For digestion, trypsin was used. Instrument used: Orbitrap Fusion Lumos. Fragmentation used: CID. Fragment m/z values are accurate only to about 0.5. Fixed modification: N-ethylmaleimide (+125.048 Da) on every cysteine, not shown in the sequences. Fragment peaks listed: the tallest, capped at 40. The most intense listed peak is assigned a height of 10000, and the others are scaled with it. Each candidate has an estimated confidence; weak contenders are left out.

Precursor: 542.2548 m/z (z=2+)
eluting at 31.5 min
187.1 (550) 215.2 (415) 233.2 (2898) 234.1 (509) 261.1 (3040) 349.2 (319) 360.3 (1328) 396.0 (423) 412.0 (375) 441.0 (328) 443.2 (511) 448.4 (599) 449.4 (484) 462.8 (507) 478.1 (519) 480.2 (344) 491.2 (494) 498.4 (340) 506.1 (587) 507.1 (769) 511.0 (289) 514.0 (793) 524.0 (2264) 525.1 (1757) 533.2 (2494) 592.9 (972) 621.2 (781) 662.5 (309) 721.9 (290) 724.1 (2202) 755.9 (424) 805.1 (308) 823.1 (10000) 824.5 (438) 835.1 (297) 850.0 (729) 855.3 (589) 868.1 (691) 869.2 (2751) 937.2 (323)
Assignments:
823.1: y7+
261.1: b2+
233.2: a2+
533.2: precursor-H2O++
724.1: y6+
360.3: b3+
592.9: y5+
478.1: y4+
491.2: b4+
412.0: y7++
937.2: b8+
349.2: y3+
805.1: y7-H2O+
Interpretation: FIVMDEN[+0.9840]SK (prob. 0.99)
Modified residues: deamidation on N7 | Precursor error: -0.3 ppm | Backbone bonds with an ion: 6 of 8 | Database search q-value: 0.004 | Observed mass: 1082.495 Da